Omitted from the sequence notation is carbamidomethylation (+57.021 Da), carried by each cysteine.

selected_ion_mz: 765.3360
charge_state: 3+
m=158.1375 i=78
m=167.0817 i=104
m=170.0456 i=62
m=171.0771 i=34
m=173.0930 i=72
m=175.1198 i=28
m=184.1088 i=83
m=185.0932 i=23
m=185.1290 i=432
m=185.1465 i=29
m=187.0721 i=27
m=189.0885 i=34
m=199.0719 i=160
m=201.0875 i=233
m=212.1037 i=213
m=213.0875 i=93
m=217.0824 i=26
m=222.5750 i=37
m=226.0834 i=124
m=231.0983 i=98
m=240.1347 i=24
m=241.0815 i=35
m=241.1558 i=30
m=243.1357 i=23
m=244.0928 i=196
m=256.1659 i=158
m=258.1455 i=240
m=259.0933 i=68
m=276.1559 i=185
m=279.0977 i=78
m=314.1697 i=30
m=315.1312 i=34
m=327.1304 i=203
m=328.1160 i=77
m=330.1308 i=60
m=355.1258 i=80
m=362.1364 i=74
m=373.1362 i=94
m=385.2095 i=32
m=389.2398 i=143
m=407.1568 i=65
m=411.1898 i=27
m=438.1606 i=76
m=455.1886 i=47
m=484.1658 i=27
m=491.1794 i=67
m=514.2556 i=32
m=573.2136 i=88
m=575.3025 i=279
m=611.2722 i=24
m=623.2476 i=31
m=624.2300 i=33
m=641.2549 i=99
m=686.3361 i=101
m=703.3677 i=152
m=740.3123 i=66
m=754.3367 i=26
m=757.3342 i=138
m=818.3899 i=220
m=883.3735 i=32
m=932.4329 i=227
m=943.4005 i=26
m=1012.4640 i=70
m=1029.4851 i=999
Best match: ALAEENEYDTEPNDQGEIEK
Assignment confidence: 0.99
Molecular formula: C95H144N24O42
Intensity explained: 85%
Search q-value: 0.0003
Protein: quinol--cytochrome-c reductase (SMACR_08476, A0A8S8ZGR1)
Position in protein: 136-155
Observed mass: 2292.986 Da
Peak annotations:
| m/z | ion |
|---|---|
| 276.1559 | y(2) |
| 389.2398 | y(3) |
| 575.3025 | y(5) |
| 703.3677 | y(6) |
| 818.3899 | y(7) |
| 932.4329 | y(8) |
| 1029.4851 | y(9) |
| 185.1290 | b(2) |
| 256.1659 | b(3) |
| 385.2095 | b(4) |
| 514.2556 | b(5) |
| 757.3342 | b(7) |
| 258.1455 | y(2)-H2O |
| 686.3361 | y(6)-NH3 |
| 1012.4640 | y(9)-NH3 |
| 611.2722 | b(6)-NH3 |
| 740.3123 | b(7)-NH3 |
| 173.0930 | internal AE-CO |
| 184.1088 | internal PN-CO |
| 187.0721 | internal GE |
| 189.0885 | internal DT-CO |
| 199.0719 | internal DT-H2O |
| 201.0875 | internal AE |
| 212.1037 | internal PN |
| 213.0875 | internal TE-H2O |
| 217.0824 | internal DT |
| 226.0834 | internal EN-H2O |
| 231.0983 | internal TE |
| 241.0815 | internal EE-H2O |
| 243.1357 | internal EI |
| 244.0928 | internal EN |
| 259.0933 | internal EE |
| 279.0977 | internal YD |
| 314.1697 | internal LAE |
| 315.1312 | internal QGE |
| 327.1304 | internal PND |
| 330.1308 | internal AEE |
| 355.1258 | internal EEN-H2O |
| 373.1362 | internal EEN |
| 407.1568 | internal NEY |
| 455.1886 | internal PNDQ |
| 641.2549 | internal PNDQGE |

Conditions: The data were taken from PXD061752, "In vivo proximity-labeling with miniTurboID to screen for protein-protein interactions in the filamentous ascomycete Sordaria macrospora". Species of origin: Sordaria macrospora. The sample: material: mycelium, biotin affinity-enriched proteins; medium: Biomalt maize medium. Peptides were produced with trypsin as the protease. Instrument | Q Exactive HF. Charge deconvolution was applied to those fragments whose charge was readable.